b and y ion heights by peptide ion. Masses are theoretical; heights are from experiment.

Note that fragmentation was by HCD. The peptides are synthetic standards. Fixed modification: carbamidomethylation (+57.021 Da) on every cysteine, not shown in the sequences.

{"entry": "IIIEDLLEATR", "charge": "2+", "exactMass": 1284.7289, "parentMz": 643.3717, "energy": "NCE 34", "mz": [175.119, 227.175, 276.167, 347.204, 476.246, 589.330, 702.414, 817.441, 946.484, 1059.568], "intensity": [643, 679, 63, 96, 127, 148, 256, 336, 477, 999], "annotation": ["y1", "b2", "y2", "y3", "y4", "y5", "y6", "y7", "y8", "y9"]}

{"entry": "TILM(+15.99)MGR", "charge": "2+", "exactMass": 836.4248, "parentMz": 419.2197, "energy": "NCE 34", "mz": [175.119, 215.139, 232.140, 312.154, 328.223, 363.181, 510.216, 606.299, 623.300], "intensity": [726, 510, 105, 71, 22, 449, 476, 23, 999], "annotation": ["y1", "b2", "y2", "y5^2", "b3", "y3", "y4", "b5", "y5"]}

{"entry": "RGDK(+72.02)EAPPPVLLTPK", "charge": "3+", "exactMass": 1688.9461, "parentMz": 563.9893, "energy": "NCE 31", "mz": [147.113, 244.166, 265.140, 329.661, 345.213, 365.180, 384.255, 413.706, 432.781, 462.233, 481.308, 510.759, 529.273, 581.348, 616.835, 658.315, 673.377, 723.901, 729.353, 767.503, 864.555, 961.608, 1032.645, 1119.579], "intensity": [999, 128, 12, 75, 23, 91, 13, 181, 151, 28, 134, 5, 147, 4, 3, 279, 138, 129, 418, 110, 172, 137, 6, 16], "annotation": ["y1", "y2", "b4^2", "b5^2", "y3", "b6^2", "y7^2", "b7^2", "y8^2", "b8^2", "y9^2", "b9^2", "b4", "y11^2", "b11^2", "b5", "b12^2", "b13^2", "b6", "y7", "y8", "y9", "y10", "b10"]}

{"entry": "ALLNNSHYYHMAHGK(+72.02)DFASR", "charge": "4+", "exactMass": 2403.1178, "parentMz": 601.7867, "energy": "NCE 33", "mz": [175.119, 185.128, 262.151, 298.213, 333.188, 443.544, 480.257, 495.244, 530.762, 595.283, 596.282, 597.939, 626.950, 664.812, 664.964, 702.978, 740.673, 746.344, 778.367, 795.400, 827.875, 852.421, 896.405, 939.921, 989.480, 996.942, 1053.964, 1060.517, 1191.557, 1328.616, 1344.615, 1491.680], "intensity": [158, 453, 24, 32, 67, 20, 303, 468, 105, 213, 214, 221, 146, 249, 223, 832, 999, 333, 60, 130, 527, 792, 305, 208, 372, 128, 113, 261, 130, 69, 31, 58], "annotation": ["y1", "b2", "y2", "b3", "y3", "y11^3", "y4", "y8^2", "y9^2", "y5", "y10^2", "y14^3", "y15^3", "y11^2", "y16^3", "y17^3", "y18^3", "y12^2", "y19^3", "y6", "y13^2", "y7", "y14^2", "y15^2", "y8", "y16^2", "y17^2", "y9", "y10", "y11", "b11", "y12"]}

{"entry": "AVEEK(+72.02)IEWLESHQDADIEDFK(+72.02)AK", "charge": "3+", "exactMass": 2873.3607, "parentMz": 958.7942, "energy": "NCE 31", "mz": [147.113, 171.113, 218.150, 283.171, 300.155, 315.161, 405.206, 418.266, 429.198, 436.224, 461.748, 519.261, 529.264, 565.334, 629.314, 680.361, 742.398, 744.852, 788.368, 809.404, 826.402, 852.889, 871.441, 883.915, 909.431, 919.434, 922.488, 1002.471, 1037.515, 1066.992, 1098.011, 1108.552, 1123.534, 1170.604, 1223.579, 1223.592, 1288.114, 1351.638, 1352.635, 1488.697, 1575.729, 1704.771, 1766.823, 1817.855], "intensity": [180, 999, 253, 8, 273, 12, 12, 232, 302, 2, 5, 6, 5, 378, 285, 221, 78, 120, 176, 165, 2, 300, 81, 14, 241, 3, 213, 476, 99, 374, 8, 78, 487, 2, 468, 468, 81, 171, 265, 119, 137, 77, 10, 35], "annotation": ["y1", "b2", "y2", "y4^2", "b3", "b5^2", "y6^2", "y3", "b4", "b7^2", "y7^2", "y8^2", "b8^2", "y4", "b5", "y5", "b6", "y12^2", "y13^2", "y6", "b13^2", "y14^2", "b7", "b14^2", "y15^2", "b15^2", "y7", "y16^2", "y8", "y17^2", "b18^2", "y9", "y18^2", "b9", "y10", "y19^2", "y20^2", "y11", "y21^2", "y12", "y13", "y14", "b14", "y15"]}

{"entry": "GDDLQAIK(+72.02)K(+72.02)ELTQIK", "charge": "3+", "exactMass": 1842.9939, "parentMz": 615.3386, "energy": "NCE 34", "mz": [147.113, 173.056, 260.197, 288.083, 388.255, 401.167, 466.277, 489.303, 529.225, 566.335, 600.262, 602.387, 713.346, 731.430, 931.546, 1131.662, 1244.746, 1315.783], "intensity": [316, 345, 309, 944, 506, 201, 80, 623, 76, 457, 202, 585, 133, 999, 989, 459, 61, 81], "annotation": ["y1", "b2", "y2", "b3", "y3", "b4", "y7^2", "y4", "b5", "y8^2", "b6", "y5", "b7", "y6", "y7", "y8", "y9", "y10"]}

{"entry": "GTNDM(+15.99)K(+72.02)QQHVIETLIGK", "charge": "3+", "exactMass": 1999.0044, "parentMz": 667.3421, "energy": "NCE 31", "mz": [147.113, 159.076, 159.113, 204.134, 273.119, 317.218, 368.153, 387.242, 388.146, 430.302, 432.182, 496.211, 505.306, 531.350, 535.182, 633.364, 660.393, 733.422, 735.338, 773.477, 806.940, 864.453, 872.545, 921.475, 927.457, 991.415, 1009.604, 1137.663], "intensity": [631, 818, 26, 999, 119, 287, 18, 29, 38, 81, 37, 37, 313, 113, 15, 148, 167, 526, 89, 353, 120, 259, 133, 318, 20, 9, 160, 26], "annotation": ["y1", "b2", "y3^2", "y2", "b3", "y3", "b6^2", "y7^2", "b4", "y4", "b7^2", "b8^2", "y9^2", "y5", "b5", "y11^2", "y6", "y12^2", "b12^2", "y7", "y13^2", "y14^2", "y8", "y15^2", "b16^2", "b8", "y9", "y10"]}

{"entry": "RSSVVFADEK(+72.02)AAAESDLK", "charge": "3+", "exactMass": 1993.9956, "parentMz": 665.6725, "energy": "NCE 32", "mz": [147.113, 260.197, 296.153, 331.172, 375.224, 430.241, 462.256, 529.309, 567.288, 591.298, 596.304, 662.336, 676.378, 702.859, 733.373, 747.415, 804.410, 810.897, 862.442, 868.410, 876.439, 924.952, 991.484, 1004.526, 1191.600, 1248.595], "intensity": [753, 312, 7, 250, 209, 182, 359, 395, 39, 334, 130, 464, 432, 79, 422, 365, 999, 33, 426, 77, 22, 20, 313, 235, 19, 41], "annotation": ["y1", "y2", "y5^2", "b3", "y3", "b4", "y4", "b5", "y10^2", "y5", "b10^2", "y6", "b6", "b13^2", "y7", "b7", "y8", "b15^2", "b8", "b16^2", "y16^2", "b17^2", "b9", "y9", "b10", "y11"]}